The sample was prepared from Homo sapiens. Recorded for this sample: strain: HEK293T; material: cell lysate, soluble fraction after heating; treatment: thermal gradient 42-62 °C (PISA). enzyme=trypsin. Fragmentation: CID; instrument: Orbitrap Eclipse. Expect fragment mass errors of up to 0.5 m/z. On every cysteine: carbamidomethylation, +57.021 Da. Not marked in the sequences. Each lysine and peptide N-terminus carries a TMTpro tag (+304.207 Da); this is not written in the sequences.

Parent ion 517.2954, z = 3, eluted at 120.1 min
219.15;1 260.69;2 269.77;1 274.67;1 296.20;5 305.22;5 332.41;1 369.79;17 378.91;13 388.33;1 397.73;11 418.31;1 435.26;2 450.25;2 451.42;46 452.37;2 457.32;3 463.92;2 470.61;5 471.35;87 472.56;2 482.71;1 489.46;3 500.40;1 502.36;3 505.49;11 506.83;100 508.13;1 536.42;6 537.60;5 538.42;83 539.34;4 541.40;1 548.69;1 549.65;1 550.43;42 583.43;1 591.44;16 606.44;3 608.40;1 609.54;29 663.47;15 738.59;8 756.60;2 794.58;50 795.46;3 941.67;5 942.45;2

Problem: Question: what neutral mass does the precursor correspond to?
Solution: It comes to 1548.864 Da, via (m/z − 1.00728) × 3.

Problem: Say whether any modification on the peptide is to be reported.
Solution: No reportable modification.

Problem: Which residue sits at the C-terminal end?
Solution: Lysine, symbol K.

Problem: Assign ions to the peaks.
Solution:
y1 451.42
y2 538.42
y3 609.54
y3++ 305.22
y4 756.60
y4++ 378.91
b3 606.44
b4 663.47
b5 794.58
b5++ 397.73
b6 941.67
b6++ 471.35
b7++ 506.83
b8++ 550.43
y3-H2O 591.44
y4-H2O 738.59
y4-H2O++ 369.79
y6-H2O++ 463.92
b2-H2O 457.32
y1 isotope 452.37
y2 isotope 539.34
b5 isotope 795.46

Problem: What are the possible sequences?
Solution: GIMGMFASK
Match probability: 99%